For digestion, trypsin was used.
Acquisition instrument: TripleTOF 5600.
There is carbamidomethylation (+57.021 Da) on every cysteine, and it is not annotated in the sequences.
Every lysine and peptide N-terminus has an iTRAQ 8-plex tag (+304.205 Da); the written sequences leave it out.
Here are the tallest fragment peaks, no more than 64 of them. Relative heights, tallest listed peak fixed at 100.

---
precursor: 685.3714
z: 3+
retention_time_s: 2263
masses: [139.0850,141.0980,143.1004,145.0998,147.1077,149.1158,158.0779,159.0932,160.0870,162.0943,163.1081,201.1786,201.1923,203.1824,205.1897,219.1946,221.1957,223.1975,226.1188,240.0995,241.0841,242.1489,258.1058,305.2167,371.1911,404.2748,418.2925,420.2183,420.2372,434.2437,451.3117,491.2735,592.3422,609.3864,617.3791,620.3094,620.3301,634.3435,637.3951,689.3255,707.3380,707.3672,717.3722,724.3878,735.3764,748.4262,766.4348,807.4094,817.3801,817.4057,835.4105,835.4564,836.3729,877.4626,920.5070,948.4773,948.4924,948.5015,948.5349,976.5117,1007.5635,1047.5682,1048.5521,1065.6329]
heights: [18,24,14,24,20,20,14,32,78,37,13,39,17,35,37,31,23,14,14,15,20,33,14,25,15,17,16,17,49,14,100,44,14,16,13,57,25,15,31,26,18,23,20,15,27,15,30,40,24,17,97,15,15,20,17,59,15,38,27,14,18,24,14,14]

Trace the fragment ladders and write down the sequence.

For the precursor at m/z 685.3714 in charge state 3+, the neutral mass is 2053.092 Da.

y ions: C-terminus first, starting mass water plus a proton (19.018):
y1 451.3117: +432.2939 = K(+304.21)
y2 637.3951: +186.0834 = W
y3 766.4348: +129.0397 = E
y5 1007.5635: +241.1287 = a gap (could be L/I + Q, in either order)
Beyond the last y ion, up to the whole peptide (MH+): 1046.54 = a stretch of undetermined residues

We read the b series from the N-terminus, starting from a proton (1.007):
b1 420.2372: +419.2299 = D with the terminal +304.21
b2 491.2735: +71.0363 = A
b3 620.3094: +129.0359 = E
b4 707.3380: +87.0286 = S
b5 835.4105: +128.0725 = Q
b6 948.4924: +113.0819 = L/I
b7 1047.5682: +99.0758 = V

From these steps alone: DAESQLV[gap 241.1287]EWK. L = Leu or Ile.

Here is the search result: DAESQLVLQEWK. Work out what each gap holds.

The gap of 241.1287 is LQ, calculated 241.143.
Total: 2053.131 Da calculated, 2053.092 Da from the precursor.

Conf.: 90%
Peak labels: 451.3117 y1, 835.4105 b5, 620.3094 b3, 420.2372 b1, 491.2735 b2, 807.4094 a5, 159.0932 imm(W), 637.3951 y2, 766.4348 y3, 689.3255 b4-18, 1047.5682 b7, 877.4626 y4-17, 707.3380 b4, 1007.5635 y5, 817.4057 b5-18, 748.4262 y3-18, 948.4924 b6, 371.1911 internal LQE